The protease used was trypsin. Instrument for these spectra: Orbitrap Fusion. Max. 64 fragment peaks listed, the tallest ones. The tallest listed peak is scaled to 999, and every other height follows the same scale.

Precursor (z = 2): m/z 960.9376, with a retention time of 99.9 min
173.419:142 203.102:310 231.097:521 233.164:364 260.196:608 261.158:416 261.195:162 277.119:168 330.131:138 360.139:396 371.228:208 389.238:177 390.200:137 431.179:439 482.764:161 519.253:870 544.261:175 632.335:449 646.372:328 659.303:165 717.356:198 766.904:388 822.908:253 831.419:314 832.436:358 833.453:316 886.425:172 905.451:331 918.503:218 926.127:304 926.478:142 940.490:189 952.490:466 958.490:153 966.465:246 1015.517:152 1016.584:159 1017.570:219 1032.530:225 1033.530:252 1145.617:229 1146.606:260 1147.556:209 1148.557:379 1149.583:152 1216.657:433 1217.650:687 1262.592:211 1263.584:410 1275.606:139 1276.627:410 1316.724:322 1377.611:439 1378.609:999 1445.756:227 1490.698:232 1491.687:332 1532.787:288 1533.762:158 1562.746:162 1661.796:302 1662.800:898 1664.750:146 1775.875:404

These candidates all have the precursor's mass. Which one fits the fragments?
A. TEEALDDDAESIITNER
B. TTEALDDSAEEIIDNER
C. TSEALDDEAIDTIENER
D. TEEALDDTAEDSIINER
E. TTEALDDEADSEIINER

Final answer: A, TEEALDDDAESIITNER. Count the b and y ions that match: 11 for A, 1 for B, 0 for C, 8 for D and 1 for E.

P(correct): 0.99
Assigned peaks: a2 at 203.102, b2 at 231.097, internal EEA at 330.131, b3 at 360.139, b4 at 431.179, y4 at 519.253, b5 at 544.261, y5 at 632.335, y9 at 1032.530, y9 M+1 at 1033.530, y10 at 1147.556, y11 at 1262.592, y12 at 1377.611, y13 at 1490.698
Apparently also in the isolation window: LFESEVAEVRDGTVEIK, 2+, precursor 961.00. Ions: y2 at 260.196, b2 at 261.158, y3 at 389.238, b3 at 390.200, y6 at 646.372, y10 at 1145.617, y11 at 1216.657, b15 at 1661.796